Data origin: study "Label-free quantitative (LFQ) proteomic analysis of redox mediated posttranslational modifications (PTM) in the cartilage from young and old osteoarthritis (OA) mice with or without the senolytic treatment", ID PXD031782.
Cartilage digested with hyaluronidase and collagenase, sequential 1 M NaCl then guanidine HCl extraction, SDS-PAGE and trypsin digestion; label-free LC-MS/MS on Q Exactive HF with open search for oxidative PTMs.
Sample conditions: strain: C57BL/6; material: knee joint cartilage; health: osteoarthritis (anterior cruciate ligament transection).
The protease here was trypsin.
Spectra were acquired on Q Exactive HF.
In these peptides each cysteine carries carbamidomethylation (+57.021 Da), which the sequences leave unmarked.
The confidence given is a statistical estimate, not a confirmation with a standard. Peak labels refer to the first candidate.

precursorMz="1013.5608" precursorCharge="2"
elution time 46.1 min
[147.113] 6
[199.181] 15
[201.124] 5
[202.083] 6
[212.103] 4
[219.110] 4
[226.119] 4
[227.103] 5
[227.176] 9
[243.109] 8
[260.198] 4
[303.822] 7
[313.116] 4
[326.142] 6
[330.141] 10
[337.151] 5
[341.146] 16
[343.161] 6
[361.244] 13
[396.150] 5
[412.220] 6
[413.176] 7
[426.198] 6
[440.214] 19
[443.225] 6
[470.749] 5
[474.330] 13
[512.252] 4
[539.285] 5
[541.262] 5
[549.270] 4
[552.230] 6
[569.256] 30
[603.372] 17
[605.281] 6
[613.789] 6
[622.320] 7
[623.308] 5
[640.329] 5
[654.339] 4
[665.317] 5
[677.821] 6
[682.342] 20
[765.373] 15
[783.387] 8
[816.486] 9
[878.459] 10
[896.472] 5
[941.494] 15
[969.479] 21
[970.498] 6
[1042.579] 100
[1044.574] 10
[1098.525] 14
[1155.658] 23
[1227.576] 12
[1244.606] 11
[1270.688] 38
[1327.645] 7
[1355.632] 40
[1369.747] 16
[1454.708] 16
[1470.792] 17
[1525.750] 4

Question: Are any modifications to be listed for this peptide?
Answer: No, none.

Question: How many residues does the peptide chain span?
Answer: Number of residues: 18.

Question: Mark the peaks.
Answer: 147.113 y1, 199.181 a2, 227.176 b2, 260.198 y2, 330.141 int. SNQ, 341.146 int. PEN, 343.161 int. ENV, 361.244 y3, 440.214 int. PENV, 443.225 int. LSNQ, 474.330 y4, 539.285 b5-NH3, 569.256 int. PENVE, 603.372 y5, 640.329 b6-NH3, 682.342 int. PENVEI, 816.486 y7, 1042.579 y9, 1155.658 y10, 1270.688 y11, 1369.747 y12, 1470.792 y13

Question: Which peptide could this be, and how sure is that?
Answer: ILSNQTVDIPENVEITLK
Confidence in the match: 0.99
Not ruled out: nothing close

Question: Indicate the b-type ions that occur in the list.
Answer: b2.

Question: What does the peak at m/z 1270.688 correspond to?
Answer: At m/z 1270.688 the ion is y11, which denotes the last 11 residues (DIPENVEITLK), charge 1+.

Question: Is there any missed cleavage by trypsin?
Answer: No.